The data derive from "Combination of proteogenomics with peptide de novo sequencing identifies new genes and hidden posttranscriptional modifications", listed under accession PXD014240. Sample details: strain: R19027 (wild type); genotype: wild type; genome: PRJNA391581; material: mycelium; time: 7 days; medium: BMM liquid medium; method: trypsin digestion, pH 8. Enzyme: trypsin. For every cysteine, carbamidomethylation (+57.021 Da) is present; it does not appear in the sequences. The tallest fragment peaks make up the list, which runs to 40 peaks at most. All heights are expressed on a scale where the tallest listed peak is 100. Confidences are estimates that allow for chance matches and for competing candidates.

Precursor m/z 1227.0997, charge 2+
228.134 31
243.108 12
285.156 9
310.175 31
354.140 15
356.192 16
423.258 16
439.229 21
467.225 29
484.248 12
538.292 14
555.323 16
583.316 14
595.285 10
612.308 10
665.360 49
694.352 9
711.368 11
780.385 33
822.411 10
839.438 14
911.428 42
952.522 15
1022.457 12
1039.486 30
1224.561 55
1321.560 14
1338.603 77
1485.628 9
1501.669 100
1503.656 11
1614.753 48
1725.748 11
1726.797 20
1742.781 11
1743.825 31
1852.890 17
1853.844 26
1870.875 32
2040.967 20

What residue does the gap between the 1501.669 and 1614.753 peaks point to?
Spacing 113.084 -> leucine or isoleucine (L/I), residue mass 113.084.

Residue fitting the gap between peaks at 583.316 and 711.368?
Observed 128.052, residue mass 128.059, matched to glutamine (Q).

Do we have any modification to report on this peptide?
No reportable modification.

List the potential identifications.
1. VQGQGIQQLYNGQQMDNQLYK, probability 0.99

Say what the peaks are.
310.175  y2
423.258  y3
665.360  y5
780.385  y6
911.428  y7
1039.486  y8
1224.561  y10
1338.603  y11
1501.669  y12
1614.753  y13
1870.875  y15
2040.967  y17
228.134  b2
285.156  b3
583.316  b6
711.368  b7
839.438  b8
952.522  b9
1022.457  y8-NH3
1853.844  y15-NH3
694.352  b7-NH3
822.411  b8-NH3
555.323  a6
243.108  int(NQ)
356.192  int(NQL)

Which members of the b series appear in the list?
b2, b3, b6, b7, b8 and b9.